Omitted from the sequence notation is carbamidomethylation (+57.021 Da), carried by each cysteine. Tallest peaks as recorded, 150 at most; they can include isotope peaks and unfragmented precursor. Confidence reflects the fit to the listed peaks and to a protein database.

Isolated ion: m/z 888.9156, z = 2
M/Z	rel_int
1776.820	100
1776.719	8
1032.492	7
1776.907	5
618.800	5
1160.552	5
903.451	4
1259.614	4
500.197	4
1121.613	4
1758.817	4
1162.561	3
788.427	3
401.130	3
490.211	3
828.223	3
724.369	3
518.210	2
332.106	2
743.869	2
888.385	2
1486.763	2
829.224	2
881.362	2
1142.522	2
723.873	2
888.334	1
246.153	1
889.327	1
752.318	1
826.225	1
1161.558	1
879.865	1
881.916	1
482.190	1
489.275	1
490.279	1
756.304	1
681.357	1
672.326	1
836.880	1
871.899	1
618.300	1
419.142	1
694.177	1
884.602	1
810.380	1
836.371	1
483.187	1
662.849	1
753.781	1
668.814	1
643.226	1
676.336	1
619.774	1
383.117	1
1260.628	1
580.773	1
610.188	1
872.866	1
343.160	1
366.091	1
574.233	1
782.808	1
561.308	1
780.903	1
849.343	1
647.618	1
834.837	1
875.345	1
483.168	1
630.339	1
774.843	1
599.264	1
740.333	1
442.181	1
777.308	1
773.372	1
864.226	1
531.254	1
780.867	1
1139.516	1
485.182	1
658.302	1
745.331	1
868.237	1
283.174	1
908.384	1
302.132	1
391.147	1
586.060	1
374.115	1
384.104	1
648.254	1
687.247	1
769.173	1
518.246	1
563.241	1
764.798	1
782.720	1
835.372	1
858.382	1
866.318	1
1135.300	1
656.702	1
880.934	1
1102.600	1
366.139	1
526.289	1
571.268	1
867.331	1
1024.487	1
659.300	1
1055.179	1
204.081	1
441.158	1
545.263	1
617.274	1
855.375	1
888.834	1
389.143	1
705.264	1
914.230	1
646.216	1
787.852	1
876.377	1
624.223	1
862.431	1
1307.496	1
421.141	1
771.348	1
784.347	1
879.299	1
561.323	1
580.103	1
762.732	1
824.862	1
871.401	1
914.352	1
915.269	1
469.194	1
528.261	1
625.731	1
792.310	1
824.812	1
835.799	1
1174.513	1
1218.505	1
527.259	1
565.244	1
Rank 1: SEDSVVQEDLADKDAR - near certain
Mods: none | Elemental formula: C71H117N21O32 | Error: -0.4 ppm | Matched intensity: 53% | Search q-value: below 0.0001 | Protein match: Annexin (anxa1a, A0A6P6K928) | Observed mass: 1775.817 Da | Order not shown by the fragments: S1-E2, L10-D12, K13-D14, A15-R16
Annotated peaks: 246.153 y2 | 332.106 b3 | 391.147 a4 | 401.130 b4-H2O | 419.142 b4 | 489.275 y4 | 490.211 a5 | 500.197 b5-H2O | 518.210 b5 | 580.773 y10^2 | 599.264 b6-H2O | 617.274 b6 | 658.302 y6-NH3 | 659.300 y6-NH3 M+1 | 745.331 b7 | 780.867 y14^2 | 788.427 y7 | 903.451 y8 | 1032.492 y9 | 1142.522 y10-H2O | 1160.552 y10 | 1161.558 y10 M+1 | 1259.614 y11 | 1260.628 y11 M+1 | 1776.820 p

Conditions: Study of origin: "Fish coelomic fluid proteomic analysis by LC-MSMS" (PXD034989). Protein digestion was performed with trypsin. MS used: timsTOF Pro.